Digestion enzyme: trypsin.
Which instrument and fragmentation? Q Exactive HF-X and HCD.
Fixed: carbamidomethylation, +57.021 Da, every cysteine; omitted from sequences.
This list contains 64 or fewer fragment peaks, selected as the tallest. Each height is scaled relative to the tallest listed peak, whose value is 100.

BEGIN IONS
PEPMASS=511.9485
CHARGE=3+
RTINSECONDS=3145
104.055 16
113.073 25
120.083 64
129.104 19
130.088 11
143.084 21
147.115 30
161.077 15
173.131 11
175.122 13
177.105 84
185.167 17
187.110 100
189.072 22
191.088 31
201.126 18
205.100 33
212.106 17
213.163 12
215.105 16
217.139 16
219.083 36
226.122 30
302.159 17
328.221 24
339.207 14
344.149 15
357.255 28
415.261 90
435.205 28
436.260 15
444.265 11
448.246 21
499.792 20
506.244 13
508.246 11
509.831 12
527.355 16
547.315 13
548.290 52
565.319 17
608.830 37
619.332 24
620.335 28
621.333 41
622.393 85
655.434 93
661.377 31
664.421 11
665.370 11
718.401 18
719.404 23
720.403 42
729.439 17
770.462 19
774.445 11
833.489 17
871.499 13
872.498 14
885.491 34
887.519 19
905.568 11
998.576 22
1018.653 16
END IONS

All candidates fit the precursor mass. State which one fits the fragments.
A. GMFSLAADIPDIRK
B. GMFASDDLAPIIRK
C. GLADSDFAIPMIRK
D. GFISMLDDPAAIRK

D, namely GFISMLDDPAAIRK. Totals of matched b and y ions: 4 for A, 2 for B, 1 for C and 10 for D.

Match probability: 0.99
Fragment assignments: 147.115: y1, 655.434: y6, 328.221: y6²⁺, 770.462: y7, 885.491: y8, 998.576: y9, 499.792: y9²⁺, 608.830: y11²⁺, 665.370: y12²⁺, 205.100: b2, 129.104: y1-H2O, 130.088: y1-NH3, 177.105: a2, 344.149: int. LDD, 104.055: Imm-M, 120.083: Imm-F